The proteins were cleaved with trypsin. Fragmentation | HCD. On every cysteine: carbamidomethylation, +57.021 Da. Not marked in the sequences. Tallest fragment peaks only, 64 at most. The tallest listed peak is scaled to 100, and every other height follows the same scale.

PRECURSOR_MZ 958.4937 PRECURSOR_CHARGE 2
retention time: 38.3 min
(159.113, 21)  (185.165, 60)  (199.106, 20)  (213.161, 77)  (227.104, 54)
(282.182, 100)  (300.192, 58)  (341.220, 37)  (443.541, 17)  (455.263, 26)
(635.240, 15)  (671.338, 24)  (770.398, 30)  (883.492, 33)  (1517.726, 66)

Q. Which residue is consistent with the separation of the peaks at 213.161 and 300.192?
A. The gap amounts to 87.031; the matching residue is serine (S) at residue mass 87.032.

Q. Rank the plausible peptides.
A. LVSVPEMNYLVTDNPPK, high, 99%

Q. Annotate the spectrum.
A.
- y3, 341.220
- y4, 455.263
- y6, 671.338
- y8, 883.492
- y13, 1517.726
- b2, 213.161
- b3, 300.192
- b3-H2O, 282.182
- a2, 185.165
- int PE-CO, 199.106
- int PE, 227.104